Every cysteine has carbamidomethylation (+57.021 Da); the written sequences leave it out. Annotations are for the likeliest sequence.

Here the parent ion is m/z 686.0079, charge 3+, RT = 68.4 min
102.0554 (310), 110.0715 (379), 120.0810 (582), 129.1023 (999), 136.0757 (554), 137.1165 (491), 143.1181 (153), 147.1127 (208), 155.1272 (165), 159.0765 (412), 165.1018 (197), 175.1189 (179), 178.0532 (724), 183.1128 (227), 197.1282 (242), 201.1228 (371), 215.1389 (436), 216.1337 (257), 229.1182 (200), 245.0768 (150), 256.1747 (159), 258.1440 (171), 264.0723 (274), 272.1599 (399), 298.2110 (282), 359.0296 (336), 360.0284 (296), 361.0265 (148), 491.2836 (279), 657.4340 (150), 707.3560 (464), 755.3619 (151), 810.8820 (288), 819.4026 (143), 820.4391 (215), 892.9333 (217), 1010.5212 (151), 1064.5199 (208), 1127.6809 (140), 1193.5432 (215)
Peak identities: 147.1127 -> y1+ +K, 491.2836 -> y4+ +SKE, 707.3560 -> y6+ +SE, 820.4391 -> y7+ +L, 1064.5199 -> y9+ +DE, 1193.5432 -> y10+ +E, 755.3619 -> y13++ +TSK, 819.4026 -> y14++ +Q, 892.9333 -> y15++ +F, 159.0765 -> b2+ +TG, 272.1599 -> b3+ +L, 129.1023 -> y1-H2O+, 258.1440 -> y2-H2O+, 810.8820 -> y14-NH3++, 102.0554 -> imm(E), 120.0810 -> imm(F)
Matches:
  TGLFQTSKEDELSESKEK [confident]
Modified residues: none
Formula: C87H142N22O35
Calculated monoisotopic mass: 2055.0008 Da
Bond coverage: 10 of 17
Taxon: Homo sapiens
Precursor neutral mass: 2055.002 Da

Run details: Source organism: Homo sapiens. Conditions of this sample: material: breast tumour tissue (FFPE) spiked with super-SILAC mix. The protease used was trypsin. Fragmentation mode: HCD.